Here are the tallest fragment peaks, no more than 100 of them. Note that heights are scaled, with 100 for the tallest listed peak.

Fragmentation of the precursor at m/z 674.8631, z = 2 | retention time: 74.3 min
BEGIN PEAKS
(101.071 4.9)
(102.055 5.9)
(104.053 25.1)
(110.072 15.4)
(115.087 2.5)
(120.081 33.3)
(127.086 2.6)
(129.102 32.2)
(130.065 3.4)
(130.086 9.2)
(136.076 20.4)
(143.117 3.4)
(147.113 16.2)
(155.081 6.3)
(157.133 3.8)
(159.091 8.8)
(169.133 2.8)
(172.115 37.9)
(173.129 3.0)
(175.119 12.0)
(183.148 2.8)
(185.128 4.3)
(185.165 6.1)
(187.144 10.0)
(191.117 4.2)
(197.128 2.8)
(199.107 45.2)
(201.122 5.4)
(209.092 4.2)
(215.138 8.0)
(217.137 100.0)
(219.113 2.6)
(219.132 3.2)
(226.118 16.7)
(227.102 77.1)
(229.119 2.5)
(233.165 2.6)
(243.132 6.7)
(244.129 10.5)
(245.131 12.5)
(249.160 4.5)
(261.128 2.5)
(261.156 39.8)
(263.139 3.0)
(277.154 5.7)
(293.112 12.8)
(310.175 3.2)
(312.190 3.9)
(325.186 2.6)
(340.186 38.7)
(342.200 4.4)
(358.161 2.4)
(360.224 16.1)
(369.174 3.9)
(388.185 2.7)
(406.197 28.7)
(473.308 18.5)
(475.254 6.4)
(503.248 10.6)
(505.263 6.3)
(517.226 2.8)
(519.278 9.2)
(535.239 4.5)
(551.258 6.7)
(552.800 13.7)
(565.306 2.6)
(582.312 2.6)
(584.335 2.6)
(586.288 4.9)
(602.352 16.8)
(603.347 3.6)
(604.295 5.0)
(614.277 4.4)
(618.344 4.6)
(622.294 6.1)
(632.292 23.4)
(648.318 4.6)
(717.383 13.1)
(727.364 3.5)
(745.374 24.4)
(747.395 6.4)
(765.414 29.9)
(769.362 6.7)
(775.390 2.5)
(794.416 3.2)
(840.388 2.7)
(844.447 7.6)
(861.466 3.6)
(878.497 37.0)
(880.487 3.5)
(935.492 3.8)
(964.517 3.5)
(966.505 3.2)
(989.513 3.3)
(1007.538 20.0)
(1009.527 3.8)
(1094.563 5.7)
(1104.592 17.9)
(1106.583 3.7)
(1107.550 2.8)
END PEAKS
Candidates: {"MLPELYELVNK": "99%"}
Chemical formula: C62H101N13O18S
Calculated mass: 1347.7108 Da
Error: +0.6 ppm
Intensity explained: 54%
Cleavages seen: 9 of 10
Neutral mass: 1347.712 Da
Fragment annotation: 102.055 = E immonium; 104.053 = M immonium; 129.102 = y1-18; 130.086 = y1-17; 136.076 = Y immonium; 147.113 = y1; 217.137 = a2; 244.129 = y2-17; 245.131 = b2; 261.156 = y2; 340.186 = internal-LPE; 342.200 = internal-ELV; 360.224 = y3; 388.185 = internal-ELY-18; 406.197 = internal-ELY; 473.308 = y4; 503.248 = internal-PELY; 505.263 = internal-YELV; 519.278 = internal-LYEL; 535.239 = internal-ELYE; 552.800 = y9(2+); 584.335 = y5-18; 602.352 = y5; 632.292 = internal-PELYE; 745.374 = internal-PELYEL; 765.414 = y6; 861.466 = y7-17; 878.497 = y7; 1007.538 = y8; 1104.592 = y9

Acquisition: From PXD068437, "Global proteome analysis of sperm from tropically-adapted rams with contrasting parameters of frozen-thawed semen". This sample is of Ovis aries origin. Label-free shotgun proteomics of sperm from tropically adapted hair rams classified as high or low semen freezability based on the loss of post-thaw motility. Each ram contributed two pooled sperm samples, from odd- and even-numbered collection days, each run in technical duplicate. The aim was to find proteins linked to sperm cryotolerance. Washed sperm lysed in urea buffer, acetone-precipitated, reduced with DTT, alkylated with iodoacetamide, trypsin digested, C18 desalted; nano-UHPLC C18 with 170 min gradient, Q Exactive Plus, positive-mode DDA top-20 HCD, technical duplicates. The sample: strain: hair sheep. Cleavage enzyme: trypsin. Measured on Q Exactive Plus.